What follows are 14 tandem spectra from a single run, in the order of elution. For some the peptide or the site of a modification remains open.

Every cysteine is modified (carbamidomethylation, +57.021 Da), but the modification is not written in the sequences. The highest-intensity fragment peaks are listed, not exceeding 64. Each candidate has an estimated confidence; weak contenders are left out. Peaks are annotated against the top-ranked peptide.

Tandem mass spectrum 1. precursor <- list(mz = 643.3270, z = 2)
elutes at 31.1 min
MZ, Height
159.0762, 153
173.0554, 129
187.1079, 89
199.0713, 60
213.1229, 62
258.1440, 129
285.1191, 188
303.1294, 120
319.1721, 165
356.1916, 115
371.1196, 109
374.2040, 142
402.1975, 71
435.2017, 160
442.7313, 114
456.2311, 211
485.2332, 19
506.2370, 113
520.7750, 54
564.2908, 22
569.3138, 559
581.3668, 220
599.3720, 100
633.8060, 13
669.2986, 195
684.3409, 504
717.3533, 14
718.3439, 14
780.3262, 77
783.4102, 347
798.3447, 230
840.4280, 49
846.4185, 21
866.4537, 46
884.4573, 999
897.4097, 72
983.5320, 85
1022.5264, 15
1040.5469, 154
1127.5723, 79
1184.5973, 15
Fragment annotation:
y8 884.4573
y5 569.3138
y6 684.3409
y7 783.4102
y4 456.2311
b4-H2O 285.1191
y3 319.1721
y10 1040.5469
b2 159.0762
a5 374.2040
int(GVT) 258.1440
b4 303.1294
y8++ 442.7313
y9 983.5320
y11 1127.5723
b5 402.1975
y10++ 520.7750
y8-H2O 866.4537
y11++ 564.2908
b6-H2O 485.2332
y12 1184.5973
y10-H2O 1022.5264
Best candidate: TGSGVTVDLHSGR
Est. probability: 0.99

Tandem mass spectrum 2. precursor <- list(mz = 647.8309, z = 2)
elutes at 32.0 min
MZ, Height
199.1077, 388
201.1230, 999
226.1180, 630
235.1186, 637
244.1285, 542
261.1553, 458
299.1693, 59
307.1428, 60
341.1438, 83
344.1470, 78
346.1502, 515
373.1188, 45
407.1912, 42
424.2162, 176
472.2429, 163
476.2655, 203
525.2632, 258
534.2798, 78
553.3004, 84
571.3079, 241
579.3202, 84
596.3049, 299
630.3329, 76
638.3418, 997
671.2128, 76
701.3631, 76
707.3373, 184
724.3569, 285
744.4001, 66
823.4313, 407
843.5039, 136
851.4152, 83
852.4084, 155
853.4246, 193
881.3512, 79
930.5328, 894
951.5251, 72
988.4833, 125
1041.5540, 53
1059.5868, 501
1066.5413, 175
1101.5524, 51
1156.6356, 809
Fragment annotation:
a2 201.1230
y2-NH3 244.1285
y2 261.1553
y7 823.4313
y5 596.3049
y6 724.3569
y4 525.2632
b5 571.3079
y8++ 476.2655
b8-H2O 853.4246
y6-NH3 707.3373
y3 424.2162
y9 1066.5413
b4 472.2429
b5-H2O 553.3004
b3 344.1470
y8 951.5251
int(VQA) 299.1693
y3-NH3 407.1912
Best candidate: DLDKVQATYNK
Est. probability: 0.90

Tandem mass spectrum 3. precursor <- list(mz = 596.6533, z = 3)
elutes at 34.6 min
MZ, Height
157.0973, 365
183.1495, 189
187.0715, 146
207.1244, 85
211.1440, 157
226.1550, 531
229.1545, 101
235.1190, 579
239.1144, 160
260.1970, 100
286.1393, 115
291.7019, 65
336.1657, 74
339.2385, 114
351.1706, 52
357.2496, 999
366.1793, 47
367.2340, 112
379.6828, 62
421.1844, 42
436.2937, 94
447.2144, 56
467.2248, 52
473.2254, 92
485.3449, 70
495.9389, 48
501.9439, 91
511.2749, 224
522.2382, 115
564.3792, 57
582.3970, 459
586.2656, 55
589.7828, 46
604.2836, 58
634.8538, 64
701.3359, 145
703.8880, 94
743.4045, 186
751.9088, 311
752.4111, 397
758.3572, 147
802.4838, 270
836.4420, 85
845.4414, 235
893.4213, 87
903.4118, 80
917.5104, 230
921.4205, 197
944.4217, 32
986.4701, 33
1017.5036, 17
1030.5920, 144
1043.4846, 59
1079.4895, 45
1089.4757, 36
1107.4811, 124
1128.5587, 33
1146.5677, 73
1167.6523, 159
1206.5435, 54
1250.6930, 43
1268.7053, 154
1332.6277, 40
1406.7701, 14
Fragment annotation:
y3 357.2496
int(PH) 235.1190
int(PK) 226.1550
y5 582.3970
y13++ iso1 752.4111
b2 157.0973
y13++ 751.9088
y7 802.4838
y8 917.5104
int(PL-CO) 183.1495
int(HT) 239.1144
y10 1167.6523
int(PL) 211.1440
y11 1268.7053
b7 758.3572
int(GE) 187.0715
int(PHTHLD) 701.3359
y9 1030.5920
b3 286.1393
y3-H2O 339.2385
y2 260.1970
int(PKPL) 436.2937
int(PHTH) 473.2254
int(PH-CO) 207.1244
int(PHT) 336.1657
y4 485.3449
y5++ 291.7019
y11++ 634.8538
b7++ 379.6828
b10 1043.4846
b11 1206.5435
int(THLD) 467.2248
int(HLD) 366.1793
y11-H2O 1250.6930
int(GEPH) 421.1844
b9 986.4701
Best candidate: VGEPHTHLDGYPKPLK
Est. probability: 0.99

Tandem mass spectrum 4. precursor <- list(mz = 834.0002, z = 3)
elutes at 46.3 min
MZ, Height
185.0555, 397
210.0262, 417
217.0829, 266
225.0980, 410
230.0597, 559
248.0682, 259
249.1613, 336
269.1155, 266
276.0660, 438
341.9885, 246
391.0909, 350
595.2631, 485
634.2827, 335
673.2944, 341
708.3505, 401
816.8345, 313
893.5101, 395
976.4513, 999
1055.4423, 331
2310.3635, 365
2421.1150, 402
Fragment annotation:
y8 976.4513
int(PICSH) 595.2631
b2 276.0660
int(PICSHL) 708.3505
b3 391.0909
y17++ 1055.4423
y2 269.1155
a2 248.0682
Best candidate: CDDGEM(+15.99)QYEDHKPICSHLYS
Est. probability: 0.60

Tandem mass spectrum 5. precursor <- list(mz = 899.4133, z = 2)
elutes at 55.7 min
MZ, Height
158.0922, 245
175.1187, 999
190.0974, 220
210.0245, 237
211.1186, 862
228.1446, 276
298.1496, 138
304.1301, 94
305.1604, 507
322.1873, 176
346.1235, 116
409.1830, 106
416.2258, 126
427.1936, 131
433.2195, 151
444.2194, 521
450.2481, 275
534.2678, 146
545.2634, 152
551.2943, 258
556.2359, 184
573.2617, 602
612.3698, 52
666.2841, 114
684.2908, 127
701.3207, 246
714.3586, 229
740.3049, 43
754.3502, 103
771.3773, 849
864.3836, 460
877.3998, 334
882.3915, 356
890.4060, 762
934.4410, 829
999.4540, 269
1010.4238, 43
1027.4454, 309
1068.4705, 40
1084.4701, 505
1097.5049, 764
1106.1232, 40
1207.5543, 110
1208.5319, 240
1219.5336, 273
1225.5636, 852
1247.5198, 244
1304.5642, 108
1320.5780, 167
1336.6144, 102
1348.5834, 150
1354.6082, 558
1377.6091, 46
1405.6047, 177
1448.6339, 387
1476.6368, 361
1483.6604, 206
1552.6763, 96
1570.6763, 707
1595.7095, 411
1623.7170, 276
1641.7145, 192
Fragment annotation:
y1 175.1187
b2-NH3 211.1186
y10 1225.5636
y7 771.3773
y8 934.4410
y9 1097.5049
precursor-H2O++ 890.4060
y13 1570.6763
b5 573.2617
y11 1354.6082
b4 444.2194
y2-NH3 305.1604
b9 1084.4701
b7 864.3836
a14 1595.7095
a13 1448.6339
b13 1476.6368
b8 1027.4454
b2 228.1446
b14 1623.7170
y4 450.2481
a10 1219.5336
a8 999.4540
y5 551.2943
b6 701.3207
y1-NH3 158.0922
b10 1247.5198
y10-NH3 1208.5319
y6 714.3586
y12 1483.6604
b5-NH3 556.2359
b12 1405.6047
y2 322.1873
a11 1320.5780
a5 545.2634
y4-NH3 433.2195
b11 1348.5834
y5-NH3 534.2678
b3-NH3 298.1496
b4-NH3 427.1936
b6-NH3 684.2908
a4 416.2258
int(SEE) 346.1235
b11-NH3++ 666.2841
y10-H2O 1207.5543
y7-NH3 754.3502
y13-H2O 1552.6763
a12 1377.6091
b8-NH3 1010.4238
Best candidate: ARSEEQYYGYTGAFR
Est. probability: 0.99

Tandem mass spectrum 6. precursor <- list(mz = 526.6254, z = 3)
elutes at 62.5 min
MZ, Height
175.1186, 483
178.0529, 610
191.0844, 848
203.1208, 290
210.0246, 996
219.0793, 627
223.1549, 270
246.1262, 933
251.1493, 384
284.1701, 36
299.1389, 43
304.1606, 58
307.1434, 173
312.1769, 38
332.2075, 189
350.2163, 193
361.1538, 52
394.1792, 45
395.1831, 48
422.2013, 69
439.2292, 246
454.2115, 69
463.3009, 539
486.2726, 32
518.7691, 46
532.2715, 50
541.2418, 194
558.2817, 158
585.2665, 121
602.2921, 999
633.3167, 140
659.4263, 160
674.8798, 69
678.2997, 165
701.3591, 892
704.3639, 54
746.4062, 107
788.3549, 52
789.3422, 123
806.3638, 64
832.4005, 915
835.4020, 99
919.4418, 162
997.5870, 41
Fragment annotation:
b4 463.3009
b2 251.1493
a2 223.1549
y4 541.2418
b3 350.2163
b3-H2O 332.2075
y2 307.1434
y5 678.2997
y7 919.4418
b6 659.4263
y9++ 558.2817
y6-NH3 789.3422
y3 454.2115
y6 806.3638
y6-H2O 788.3549
Best candidate: HLVLPVIQHSFCK
Est. probability: 0.99

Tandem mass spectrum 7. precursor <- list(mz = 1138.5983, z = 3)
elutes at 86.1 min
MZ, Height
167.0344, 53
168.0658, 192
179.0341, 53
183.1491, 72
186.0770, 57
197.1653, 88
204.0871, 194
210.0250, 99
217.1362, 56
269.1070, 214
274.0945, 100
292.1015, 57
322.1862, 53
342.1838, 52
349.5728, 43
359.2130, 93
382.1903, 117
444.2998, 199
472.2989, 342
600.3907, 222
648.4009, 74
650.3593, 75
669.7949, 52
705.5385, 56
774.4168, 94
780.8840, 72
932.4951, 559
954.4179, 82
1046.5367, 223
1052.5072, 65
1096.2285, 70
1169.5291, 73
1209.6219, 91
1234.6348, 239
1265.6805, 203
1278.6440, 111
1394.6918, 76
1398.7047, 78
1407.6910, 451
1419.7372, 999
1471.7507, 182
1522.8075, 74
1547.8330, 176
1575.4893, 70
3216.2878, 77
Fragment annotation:
y12 1419.7372
y8 932.4951
y24++ 1407.6910
b4 472.2989
y9 1046.5367
b5 600.3907
a4 444.2998
y25++ 1471.7507
y13 1547.8330
y13++ 774.4168
b3 359.2130
y10 1209.6219
y24-H2O++ 1398.7047
y5 650.3593
b13 1522.8075
y2 322.1862
b3-NH3 342.1838
Best candidate: KVMIKPYSPMTFVQTDKPIYNPGQTVQFR
Est. probability: 0.90

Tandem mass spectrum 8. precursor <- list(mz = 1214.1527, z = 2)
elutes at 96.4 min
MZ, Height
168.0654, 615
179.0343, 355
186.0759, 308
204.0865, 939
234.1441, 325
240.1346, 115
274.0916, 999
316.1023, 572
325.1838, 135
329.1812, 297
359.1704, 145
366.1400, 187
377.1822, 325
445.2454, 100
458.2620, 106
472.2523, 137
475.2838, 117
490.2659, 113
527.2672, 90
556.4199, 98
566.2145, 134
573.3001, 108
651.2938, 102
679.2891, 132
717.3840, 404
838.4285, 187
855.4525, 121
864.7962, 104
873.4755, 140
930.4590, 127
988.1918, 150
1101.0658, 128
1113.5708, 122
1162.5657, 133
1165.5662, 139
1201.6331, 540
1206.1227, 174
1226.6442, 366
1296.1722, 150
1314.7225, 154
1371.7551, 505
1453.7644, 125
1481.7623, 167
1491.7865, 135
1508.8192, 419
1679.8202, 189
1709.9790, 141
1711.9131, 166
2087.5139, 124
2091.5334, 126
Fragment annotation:
y12 1201.6331
y14 1371.7551
y15 1508.8192
y6 717.3840
b12 1226.6442
b4 377.1822
y2 234.1441
int(QSL) 329.1812
y13 1314.7225
b4-H2O 359.1704
y8 873.4755
b5-H2O 472.2523
y15-NH3 1491.7865
b15 1453.7644
b11 1113.5708
y8-H2O 855.4525
y4 475.2838
b5 490.2659
b6-H2O 573.3001
y4-NH3 458.2620
Best candidate: GAFTLTQSLHGLGGLTGVNQQISK
Est. probability: 0.90

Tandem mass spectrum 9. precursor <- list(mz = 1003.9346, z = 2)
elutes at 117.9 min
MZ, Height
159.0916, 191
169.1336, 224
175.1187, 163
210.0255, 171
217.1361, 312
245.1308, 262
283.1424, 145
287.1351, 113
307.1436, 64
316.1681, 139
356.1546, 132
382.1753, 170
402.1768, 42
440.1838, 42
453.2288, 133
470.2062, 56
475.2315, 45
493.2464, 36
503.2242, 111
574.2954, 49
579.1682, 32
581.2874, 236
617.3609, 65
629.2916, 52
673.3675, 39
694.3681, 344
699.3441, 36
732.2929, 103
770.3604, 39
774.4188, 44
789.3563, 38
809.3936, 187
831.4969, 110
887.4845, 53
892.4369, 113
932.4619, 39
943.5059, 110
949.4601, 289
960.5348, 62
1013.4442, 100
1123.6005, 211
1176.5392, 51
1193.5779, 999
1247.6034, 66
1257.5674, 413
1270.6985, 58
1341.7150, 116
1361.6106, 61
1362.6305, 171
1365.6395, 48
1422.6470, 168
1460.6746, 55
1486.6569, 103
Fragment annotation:
y11-CH4SO 1193.5779
y11 1257.5674
y6 694.3681
y9-CH4SO 949.4601
y5 581.2874
y7 809.3936
y14-CH4SO 1422.6470
y1 175.1187
y3 453.2288
b5-H2O 356.1546
y8-CH4SO 892.4369
b6-H2O 503.2242
b9-H2O 732.2929
y14 1486.6569
y9 1013.4442
y11++ 629.2916
Best candidate: TGGTGFGGDPFGM(+15.99)DLGAFMR
Est. probability: 0.90

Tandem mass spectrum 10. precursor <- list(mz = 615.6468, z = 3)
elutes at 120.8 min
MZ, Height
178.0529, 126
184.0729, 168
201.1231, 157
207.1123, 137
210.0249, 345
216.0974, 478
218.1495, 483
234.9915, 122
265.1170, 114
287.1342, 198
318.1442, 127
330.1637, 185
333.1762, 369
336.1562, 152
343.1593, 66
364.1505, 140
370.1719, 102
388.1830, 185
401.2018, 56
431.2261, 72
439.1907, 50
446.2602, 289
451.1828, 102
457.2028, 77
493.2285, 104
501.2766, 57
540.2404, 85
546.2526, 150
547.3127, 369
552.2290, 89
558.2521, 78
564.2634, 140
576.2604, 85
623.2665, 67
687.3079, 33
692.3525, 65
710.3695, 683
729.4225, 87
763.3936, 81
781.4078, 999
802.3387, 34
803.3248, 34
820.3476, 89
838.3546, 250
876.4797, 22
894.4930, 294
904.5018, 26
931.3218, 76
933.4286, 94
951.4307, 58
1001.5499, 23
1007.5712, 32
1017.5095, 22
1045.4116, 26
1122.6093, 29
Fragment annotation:
y7 781.4078
y6 710.3695
y2 218.1495
b2 216.0974
y3 333.1762
y5 547.3127
y8 894.4930
y4 446.2602
b8 838.3546
b3 287.1342
b4 388.1830
int(TLD) 330.1637
y2-NH3 201.1231
int(STF) 336.1562
int(TFD) 364.1505
int(STF-H2O) 318.1442
int(YT) 265.1170
int(YTLD) 493.2285
int(STFD) 451.1828
b4-H2O 370.1719
b9-H2O 933.4286
b8-H2O 820.3476
b6 576.2604
y7-H2O 763.3936
b6-H2O 558.2521
b5-H2O 457.2028
b9 951.4307
int(TLDA) 401.2018
y9 1007.5712
y10 1122.6093
y8-H2O 876.4797
Best candidate: SQATSTFDLLAYTLDAK
Est. probability: 0.99

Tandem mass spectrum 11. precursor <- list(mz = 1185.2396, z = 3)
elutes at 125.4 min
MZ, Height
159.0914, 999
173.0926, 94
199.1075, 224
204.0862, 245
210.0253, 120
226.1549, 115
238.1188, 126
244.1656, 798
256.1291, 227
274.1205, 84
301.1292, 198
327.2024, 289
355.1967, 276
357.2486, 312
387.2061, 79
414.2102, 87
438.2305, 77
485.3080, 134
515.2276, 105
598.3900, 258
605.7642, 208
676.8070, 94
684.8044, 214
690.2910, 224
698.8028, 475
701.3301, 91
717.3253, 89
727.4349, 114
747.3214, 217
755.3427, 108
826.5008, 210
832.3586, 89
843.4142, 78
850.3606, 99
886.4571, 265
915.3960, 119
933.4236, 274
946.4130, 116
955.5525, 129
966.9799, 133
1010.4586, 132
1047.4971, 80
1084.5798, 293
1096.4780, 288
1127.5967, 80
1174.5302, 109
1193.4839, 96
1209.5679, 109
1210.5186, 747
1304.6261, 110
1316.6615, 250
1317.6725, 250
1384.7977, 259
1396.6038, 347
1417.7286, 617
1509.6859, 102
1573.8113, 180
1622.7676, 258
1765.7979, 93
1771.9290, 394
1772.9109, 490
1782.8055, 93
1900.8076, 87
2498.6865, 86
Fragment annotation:
W immonium 159.0914
y2 244.1656
b11 1210.5186
y12 1417.7286
b12++ 698.8028
y16 1771.9290
b12 1396.6038
y3 357.2486
y9 1084.5798
b10 1096.4780
int(PTGV) 355.1967
b9 933.4236
y16++ 886.4571
y5 598.3900
b14 1622.7676
y11 iso1 1317.6725
y11 1316.6615
int(PTG) 256.1291
int(PT) 199.1075
b12-NH3++ 690.2910
y7 826.5008
b11++ 605.7642
int(NW) 301.1292
y14 1573.8113
y4 485.3080
b18-H2O++ 1010.4586
y8 955.5525
int(PTG-H2O) 238.1188
b9-H2O 915.3960
y2-H2O 226.1549
y6 727.4349
b13++ 755.3427
b13 1509.6859
b11-NH3 1193.4839
a2 173.0926
b15 1782.8055
b8 832.3586
int(NWL) 414.2102
int(LC) 274.1205
int(LLC) 387.2061
Best candidate: AEGTEKTDTYNWLLCPTGVTMTEEVELQLPK
Est. probability: 0.99

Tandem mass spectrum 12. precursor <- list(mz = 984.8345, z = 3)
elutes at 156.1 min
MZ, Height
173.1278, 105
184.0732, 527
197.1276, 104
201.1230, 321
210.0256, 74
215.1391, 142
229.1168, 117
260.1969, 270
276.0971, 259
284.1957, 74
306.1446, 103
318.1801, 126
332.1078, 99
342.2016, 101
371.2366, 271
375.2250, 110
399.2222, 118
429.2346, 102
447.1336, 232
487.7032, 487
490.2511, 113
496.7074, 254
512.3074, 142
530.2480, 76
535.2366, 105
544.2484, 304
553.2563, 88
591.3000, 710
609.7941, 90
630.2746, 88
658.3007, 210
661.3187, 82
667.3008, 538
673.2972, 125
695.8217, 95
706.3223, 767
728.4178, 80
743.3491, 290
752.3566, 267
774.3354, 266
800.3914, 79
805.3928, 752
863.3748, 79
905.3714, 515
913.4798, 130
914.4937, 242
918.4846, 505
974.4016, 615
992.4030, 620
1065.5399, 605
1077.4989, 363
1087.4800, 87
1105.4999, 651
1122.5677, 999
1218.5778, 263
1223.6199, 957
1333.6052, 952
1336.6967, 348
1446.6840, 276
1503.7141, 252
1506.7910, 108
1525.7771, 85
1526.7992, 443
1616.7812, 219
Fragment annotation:
y10 1122.5677
y11 1223.6199
b12 1333.6052
y6 706.3223
y7 805.3928
y5 591.3000
b10 1105.4999
b9 992.4030
b9-H2O 974.4016
y9 1065.5399
b12++ 667.3008
b2-H2O 184.0732
b8 905.3714
y8 918.4846
b9-H2O++ 487.7032
a10 1077.4989
y12 1336.6967
int(SI) 201.1230
b10-H2O++ 544.2484
b14-H2O++ 743.3491
b13 1446.6840
y2 260.1969
b14++ 752.3566
b7 774.3354
b11 1218.5778
b9++ 496.7074
b14 1503.7141
int(DTDD) 447.1336
b15 1616.7812
b12-H2O++ 658.3007
int(LT) 215.1391
int(GFI) 318.1801
b6 673.2972
int(LDIG) 399.2222
int(LD) 229.1168
y4 490.2511
y3 375.2250
y14 1506.7910
int(SI-CO) 173.1278
int(LT-H2O) 197.1276
int(TGF) 306.1446
int(SILD) 429.2346
int(ILD) 342.2016
int(DTD) 332.1078
b11++ 609.7941
b10++ 553.2563
b10-H2O 1087.4800
b15-NH3++ 800.3914
int(IGL) 284.1957
Best candidate: NSERDATMSILDIGLLTGFIVDTDDLK
Est. probability: 0.99

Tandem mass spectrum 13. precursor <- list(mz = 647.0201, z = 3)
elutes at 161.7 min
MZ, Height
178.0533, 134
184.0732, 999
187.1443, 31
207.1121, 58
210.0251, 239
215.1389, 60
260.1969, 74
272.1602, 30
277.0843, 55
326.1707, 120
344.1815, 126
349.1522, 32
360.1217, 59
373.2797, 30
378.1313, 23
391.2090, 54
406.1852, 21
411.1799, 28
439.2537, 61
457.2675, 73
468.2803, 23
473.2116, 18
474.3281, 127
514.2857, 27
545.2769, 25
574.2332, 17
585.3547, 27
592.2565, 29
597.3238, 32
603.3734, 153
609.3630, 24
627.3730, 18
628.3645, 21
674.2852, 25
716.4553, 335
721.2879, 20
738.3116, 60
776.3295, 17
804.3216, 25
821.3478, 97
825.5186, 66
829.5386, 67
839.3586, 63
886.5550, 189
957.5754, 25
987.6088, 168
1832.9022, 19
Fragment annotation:
y6 716.4553
y8 886.5550
y9 987.6088
y5 603.3734
y4 474.3281
int(ETI) 344.1815
int(ETI-H2O) 326.1707
b7-H2O 821.3478
y2 260.1969
int(IIET) 457.2675
y7 829.5386
b7 839.3586
b6 738.3116
int(M(+15.99)ET-H2O) 360.1217
a2 207.1121
b3 349.1522
y3++ 187.1443
int(ITG) 272.1602
y3 373.2797
y5-H2O 585.3547
int(M(+15.99)ET) 378.1313
b6-NH3 721.2879
Best candidate: FSNLM(+15.99)ETITGIIETLIK
Est. probability: 0.99

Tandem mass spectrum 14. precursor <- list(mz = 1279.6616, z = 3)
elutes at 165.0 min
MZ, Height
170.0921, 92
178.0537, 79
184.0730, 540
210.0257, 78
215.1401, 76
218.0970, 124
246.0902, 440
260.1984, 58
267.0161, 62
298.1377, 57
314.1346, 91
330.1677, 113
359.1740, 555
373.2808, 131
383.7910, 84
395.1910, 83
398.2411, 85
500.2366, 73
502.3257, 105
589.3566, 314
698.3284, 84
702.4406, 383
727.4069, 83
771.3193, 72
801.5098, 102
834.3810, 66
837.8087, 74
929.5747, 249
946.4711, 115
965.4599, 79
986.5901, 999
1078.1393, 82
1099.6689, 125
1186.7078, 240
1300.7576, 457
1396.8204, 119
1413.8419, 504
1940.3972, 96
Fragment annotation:
y10 986.5901
b3 359.1740
y14 1413.8419
y13 1300.7576
b2 246.0902
y6 702.4406
y5 589.3566
y9 929.5747
y12 1186.7078
y3 373.2808
y11 1099.6689
a2 218.0970
y14-NH3 1396.8204
int(LSE) 330.1677
y4 502.3257
y7 801.5098
int(PDT) 314.1346
int(IT) 215.1401
int(PDTVS) 500.2366
y2 260.1984
Best candidate: NMLPDTVSSTYITIEGDSLADTVINSIGGAVLSELIK
Est. probability: 0.90

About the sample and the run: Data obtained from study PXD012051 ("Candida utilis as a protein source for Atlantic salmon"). The analysed material came from Salmo salar. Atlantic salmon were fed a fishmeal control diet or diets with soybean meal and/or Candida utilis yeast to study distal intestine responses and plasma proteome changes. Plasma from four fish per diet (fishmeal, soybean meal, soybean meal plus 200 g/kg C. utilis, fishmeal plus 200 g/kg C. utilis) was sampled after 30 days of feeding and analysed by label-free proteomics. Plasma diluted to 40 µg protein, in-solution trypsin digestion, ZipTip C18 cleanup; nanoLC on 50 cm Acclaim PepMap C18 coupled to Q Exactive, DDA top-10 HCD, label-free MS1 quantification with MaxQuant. Experimental condition: material: blood plasma. Digestion was done with trypsin. Measurements were performed with Q Exactive as the instrument.